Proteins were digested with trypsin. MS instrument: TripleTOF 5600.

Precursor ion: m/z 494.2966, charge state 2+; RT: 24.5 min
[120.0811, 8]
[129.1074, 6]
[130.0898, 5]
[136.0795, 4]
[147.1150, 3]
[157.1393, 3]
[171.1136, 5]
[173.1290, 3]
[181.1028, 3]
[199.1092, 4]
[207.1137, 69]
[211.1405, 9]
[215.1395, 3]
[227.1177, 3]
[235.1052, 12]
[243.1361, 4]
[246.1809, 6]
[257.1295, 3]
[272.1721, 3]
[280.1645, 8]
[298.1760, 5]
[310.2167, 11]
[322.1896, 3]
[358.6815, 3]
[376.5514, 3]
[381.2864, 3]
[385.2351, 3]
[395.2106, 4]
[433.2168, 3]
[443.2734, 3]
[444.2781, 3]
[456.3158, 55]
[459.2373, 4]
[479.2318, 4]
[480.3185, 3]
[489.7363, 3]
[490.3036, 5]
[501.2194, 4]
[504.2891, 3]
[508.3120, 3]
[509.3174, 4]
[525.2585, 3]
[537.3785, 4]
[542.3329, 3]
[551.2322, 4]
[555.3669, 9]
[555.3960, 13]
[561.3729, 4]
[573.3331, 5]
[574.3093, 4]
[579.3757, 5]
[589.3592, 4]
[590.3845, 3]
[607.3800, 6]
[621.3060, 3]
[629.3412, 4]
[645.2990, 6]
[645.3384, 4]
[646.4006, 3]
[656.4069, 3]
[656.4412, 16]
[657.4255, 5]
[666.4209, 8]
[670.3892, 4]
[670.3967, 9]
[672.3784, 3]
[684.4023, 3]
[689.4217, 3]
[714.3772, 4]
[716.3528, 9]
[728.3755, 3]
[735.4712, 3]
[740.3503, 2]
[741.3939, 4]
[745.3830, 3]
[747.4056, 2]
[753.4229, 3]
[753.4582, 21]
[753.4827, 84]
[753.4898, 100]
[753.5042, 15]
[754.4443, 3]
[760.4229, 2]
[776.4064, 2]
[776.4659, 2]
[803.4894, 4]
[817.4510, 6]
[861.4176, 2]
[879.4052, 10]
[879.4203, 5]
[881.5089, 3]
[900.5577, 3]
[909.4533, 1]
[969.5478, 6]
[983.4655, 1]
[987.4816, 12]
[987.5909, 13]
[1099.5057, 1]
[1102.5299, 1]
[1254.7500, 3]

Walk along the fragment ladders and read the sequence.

Neutral mass 986.579 Da (precursor m/z 494.2966, 2+).

In the y series, reading runs from the C-terminus and begins at water plus a proton (19.018):
y1 147.1150: +128.0972 = K
y2 246.1809: +99.0659 = V
y4 456.3158: +210.1349 = a mass that would fit L/I + P
y5 555.3960: +99.0802 = V
y6 656.4412: +101.0452 = T
y7 753.4898: +97.0486 = P
y8 900.5577: +147.0679 = F
Last y ion to MH+: 87.03 = S

b ladder, read from the N-terminal end, beginning with a proton (1.007):
b2 235.1052: +234.0979 = a mass that would fit A + Y, or F + S, or H + P
b4 433.2168: +198.1116 = a mass that would fit P + T
b6 629.3412: +196.1244 = a mass that would fit P + V
Spacing between the final b ion and MH+ minus water: 340.23 = a gap, left open

Between the cleavages of b 629.3412 and y 456.3158, by the precursor mass: 97.06 = P
Between the cleavages of b 629.3412 and y 246.1809, by the precursor mass: 113.07 = L/I

Peptide: SFPTVPLVK | calculated mass: 986.580 Da. The ladders do not distinguish L from I.

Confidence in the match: 99%
Peak labels: {"imm. F": 120.08, "y1-NH3+": 130.09, "y1+": 147.12, "a2+": 207.11, "b2+": 235.11, "y2+": 246.18, "internal PTV": 298.18, "internal VPL": 310.22, "b4+": 433.22, "y4+": 456.32, "y5+": 555.40, "b6+": 629.34, "y6+": 656.44, "y7-H2O+": 735.47, "y7+": 753.49, "y8+": 900.56, "precursor+": 987.59}